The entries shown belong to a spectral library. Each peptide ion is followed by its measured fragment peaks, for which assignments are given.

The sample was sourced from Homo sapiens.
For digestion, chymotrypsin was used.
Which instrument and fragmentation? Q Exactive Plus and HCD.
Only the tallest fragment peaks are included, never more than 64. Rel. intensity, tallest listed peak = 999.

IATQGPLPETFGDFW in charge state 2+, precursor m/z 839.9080
101.071	35	immonium Q
103.055	42	?
110.071	34	?
120.081	999	immonium F
129.102	71	?
136.075	53	?
146.060	67	?
155.081	41	internal GP
157.133	43	a_2
159.091	179	immonium W
166.086	64	?
178.053	38	?
182.081	34	?
183.149	65	internal PL-CO
185.128	110	b_2
188.070	721	?
197.128	36	?
205.097	504	y_1
210.025	103	?
211.144	54	internal PL
221.128	39	internal TF-CO
227.102	104	internal PE
230.114	73	internal TQ
235.107	51	?
249.122	40	internal TF
263.139	45	?
268.165	79	b_3-H2O
283.141	37	internal QGP
310.139	73	internal PET-H2O
320.123	158	internal FGD
328.150	92	internal PET
351.202	66	?
352.165	291	y_2
379.196	43	?
396.224	68	b_4-H2O
421.171	93	internal TFGD
439.197	42	?
464.288	37	?
467.190	39	y_3
475.219	34	internal PETF
492.284	40	?
539.322	36	?
550.298	54	b_6-H2O
568.309	55	b_6
629.252	75	?
636.375	46	?
646.361	39	?
647.265	287	internal PETFGD
653.395	61	a_7
663.385	112	b_7-H2O
664.380	63	?
671.279	34	y_5
681.394	139	b_7
747.408	33	?
766.333	42	?
776.316	39	?
794.325	68	?
857.398	40	?
907.492	46	b_9
914.424	74	?
980.400	33	y_8-H2O
990.521	45	b_10-H2O
998.421	138	y_8
1327.649	37	b_13
Reliability: 0.99

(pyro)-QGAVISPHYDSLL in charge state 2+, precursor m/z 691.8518
110.072	198	immonium H
120.081	207	?
128.107	99	?
129.102	999	?
132.102	322	y_1
136.076	398	immonium Y
143.118	86	?
150.058	151	?
173.128	232	?
183.149	102	?
185.165	144	?
201.123	361	?
221.128	533	?
226.118	301	?
235.119	105	?
244.129	315	?
249.122	111	?
253.093	187	?
263.141	110	?
311.171	863	a_4
339.166	555	b_4
368.120	109	?
440.250	109	?
483.146	133	?
509.235	108	?
535.322	220	?
553.335	136	?
582.768	112	?
588.238	88	?
591.776	175	?
600.242	131	internal PHYDS
616.237	113	?
628.302	133	?
630.217	134	?
633.294	413	?
642.298	246	?
652.402	146	?
677.834	180	?
682.826	116	?
687.284	88	?
715.304	85	?
729.357	103	y_6-H2O
731.263	550	?
747.366	227	y_6
782.347	121	?
787.410	93	?
800.354	110	?
830.330	331	?
844.421	131	y_7
927.383	284	?
931.456	182	y_8
957.462	519	?
1017.462	133	?
1026.450	143	?
1042.410	346	?
1044.541	99	y_9
1051.478	94	b_10
1059.435	100	?
1120.518	535	b_11-H2O
1138.518	217	b_11
1141.481	213	?
1142.467	101	?
1170.486	95	?
1233.607	131	?
Reliability: 0.99

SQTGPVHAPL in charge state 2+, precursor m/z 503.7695
101.071	129	immonium Q
102.055	134	?
104.053	68	?
105.066	767	?
110.071	600	immonium H
120.081	603	?
129.066	91	?
129.102	892	?
132.102	174	y_1
136.076	643	?
141.102	74	?
155.118	97	?
156.077	178	?
164.034	72	?
165.054	240	?
166.086	201	?
173.129	143	?
178.053	108	?
181.061	325	?
182.081	370	?
183.112	133	?
199.071	240	b_2-NH3
200.139	307	?
201.124	66	?
207.113	205	?
209.103	251	?
210.025	173	?
216.098	999	b_2
223.156	71	?
229.154	919	y_2
235.107	139	?
240.134	73	?
251.149	67	?
293.111	109	?
300.192	112	y_3
317.145	111	b_3
334.188	71	internal PVH
336.166	127	?
345.172	69	b_7-H2O(2+)
391.209	121	internal GPVH
405.224	106	internal PVHA
434.252	74	?
437.250	149	y_4
462.245	532	?
464.260	88	?
474.247	108	?
486.245	109	?
492.258	176	?
520.800	341	?
535.304	109	?
545.284	145	?
563.293	956	?
578.318	228	?
600.987	100	?
633.349	91	?
633.833	159	?
642.345	622	?
690.395	200	y_7
691.390	69	?
703.878	327	?
760.374	72	b_8-H2O
761.362	68	b_8-NH3
778.376	66	b_8
791.440	305	y_8
Reliability: 0.85
Also possible: SQTGPVHAPI (0.15)

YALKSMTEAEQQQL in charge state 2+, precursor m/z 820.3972
101.071	900	immonium Q
102.055	198	immonium E
110.072	174	?
120.081	228	?
129.066	214	?
129.102	999	?
132.102	211	y_1
133.043	200	?
136.076	767	immonium Y
146.092	214	?
167.081	220	?
182.081	597	?
185.092	185	?
197.128	206	?
207.113	309	a_2
210.025	303	?
212.104	247	?
216.098	197	?
235.107	532	b_2
239.114	177	?
240.097	859	?
242.150	894	y_2-H2O
242.186	207	?
243.133	555	y_2-NH3
257.124	524	?
260.160	384	y_2
263.139	273	?
295.102	195	?
295.139	531	?
295.166	611	?
313.150	851	?
329.090	260	?
348.191	184	b_3
351.130	211	?
368.156	321	?
370.209	363	y_3-H2O
371.192	256	y_3-NH3
386.113	461	?
388.218	167	y_3
397.182	690	?
398.242	164	?
426.234	395	?
441.155	205	?
459.166	166	?
498.229	413	?
517.153	184	?
535.161	172	?
607.309	502	?
618.200	500	?
636.211	251	?
670.835	190	?
691.315	270	?
694.355	166	b_6
709.330	376	?
792.346	227	?
822.401	193	?
924.448	407	b_8
995.491	297	b_9
1014.368	169	?
1015.357	212	?
1032.381	359	?
1124.526	410	b_10
1252.591	391	b_11
1380.659	220	?
Reliability: 0.90

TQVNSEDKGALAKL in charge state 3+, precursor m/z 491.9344
101.071	74	immonium Q
102.055	114	immonium E
104.053	56	?
110.072	186	?
119.082	333	?
120.081	177	?
129.102	999	?
130.050	41	?
132.102	201	y_1
133.043	36	?
136.076	326	?
150.058	60	?
165.054	124	?
166.086	105	?
171.113	36	?
178.053	85	?
182.081	181	?
183.113	62	?
183.149	38	?
185.165	83	?
195.076	128	?
199.181	74	?
200.139	182	?
201.123	37	?
210.025	96	?
211.143	67	?
212.103	60	b_2-H2O
213.160	36	?
214.119	58	?
226.119	37	?
230.113	361	b_2
260.197	138	y_2
263.139	74	?
279.134	968	?
329.183	37	b_3
331.234	41	y_3
408.252	39	y_8(2+)
465.910	64	?
516.290	94	y_10(2+)
516.779	37	?
529.234	46	?
532.792	41	?
541.267	72	?
556.305	42	?
558.779	35	?
559.277	52	?
564.800	48	y_11-NH3(2+)
566.310	68	?
572.381	68	y_6
573.312	166	y_11(2+)
605.357	38	?
605.861	74	?
606.350	39	?
614.304	57	?
622.845	206	y_12(2+)
623.838	92	?
678.363	70	y_13-NH3(2+)
680.380	67	?
680.869	42	?
772.381	37	?
886.426	48	?
900.473	40	?
985.486	45	?
1031.564	53	y_10
Reliability: 0.99

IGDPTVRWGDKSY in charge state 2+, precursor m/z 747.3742
110.071	185	?
120.081	57	?
129.102	463	?
136.076	134	immonium Y
171.112	210	b_2
173.128	61	internal TV-CO
178.053	112	?
182.081	151	y_1
199.108	64	internal PT
201.123	76	internal TV
210.025	277	?
214.154	52	?
243.109	146	?
244.129	54	internal DK
251.103	63	y_2-H2O
269.113	227	y_2
276.017	135	?
286.139	305	b_3
312.130	66	?
322.187	186	?
397.209	141	y_3
435.270	59	?
454.274	68	internal PTVR
470.753	319	?
496.258	107	?
505.263	89	?
514.269	303	?
523.274	61	?
564.317	80	?
595.801	167	y_10-H2O(2+)
604.806	999	y_10(2+)
613.318	63	b_11(2+)
617.321	62	?
625.830	54	?
638.829	60	?
639.329	72	?
643.333	96	?
647.834	67	b_12-H2O(2+)
656.834	282	b_12(2+)
662.320	106	y_11(2+)
665.837	66	?
682.322	64	y_12-NH3(2+)
690.831	204	y_12(2+)
691.334	208	y_12(2+) M+1
704.338	55	?
725.367	52	?
738.369	124	p-H2O(2+)
738.866	253	?
739.377	232	?
742.403	60	?
812.401	231	?
843.448	60	?
911.436	145	y_7
921.515	171	?
940.498	245	?
984.441	51	?
1010.503	88	y_8
1097.534	171	b_10
1111.559	96	y_9
1112.552	142	?
1208.602	298	y_10
1225.635	67	b_11
1380.651	77	y_12
1381.651	80	y_12 M+1
Reliability: 0.99